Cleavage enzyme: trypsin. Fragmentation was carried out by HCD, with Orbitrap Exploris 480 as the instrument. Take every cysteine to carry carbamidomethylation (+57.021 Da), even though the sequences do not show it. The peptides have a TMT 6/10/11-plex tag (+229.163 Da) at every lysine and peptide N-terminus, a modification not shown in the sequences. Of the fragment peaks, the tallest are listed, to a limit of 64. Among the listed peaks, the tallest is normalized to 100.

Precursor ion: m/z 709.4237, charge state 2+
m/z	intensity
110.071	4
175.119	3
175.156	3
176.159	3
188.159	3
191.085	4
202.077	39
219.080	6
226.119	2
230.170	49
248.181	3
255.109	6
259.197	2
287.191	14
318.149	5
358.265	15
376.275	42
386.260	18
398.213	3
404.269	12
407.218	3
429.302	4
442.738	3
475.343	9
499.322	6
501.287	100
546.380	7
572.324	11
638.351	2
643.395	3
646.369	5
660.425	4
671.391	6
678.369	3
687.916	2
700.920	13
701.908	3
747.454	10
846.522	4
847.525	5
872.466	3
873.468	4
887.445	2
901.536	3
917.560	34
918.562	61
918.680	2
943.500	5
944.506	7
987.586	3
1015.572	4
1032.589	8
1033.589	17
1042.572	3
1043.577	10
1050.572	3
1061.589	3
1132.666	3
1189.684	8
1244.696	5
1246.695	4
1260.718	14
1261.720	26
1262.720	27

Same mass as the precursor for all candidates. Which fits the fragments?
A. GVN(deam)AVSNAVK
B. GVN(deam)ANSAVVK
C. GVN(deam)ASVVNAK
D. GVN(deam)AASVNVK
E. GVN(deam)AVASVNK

Answer: A (GVN(deam)AVSNAVK). Matched b and y ions per candidate: 16 for A, 11 for B, 10 for C, 11 for D and 11 for E.

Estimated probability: 99%
Assignments:
- y1+, 376.28
- y2+, 475.34
- y3+, 546.38
- y4+, 660.43
- y5+, 747.45
- y6+, 846.52
- y7+, 917.56
- y8+, 1032.59
- b1+, 287.19
- b2+, 386.26
- b3+, 501.29
- b4+, 572.32
- b5+, 671.39
- b7+, 872.47
- b8+, 943.50
- b9+, 1042.57
- y4-NH3+, 643.40
- a1+, 259.20
- a2+, 358.27
- tag ion, 230.17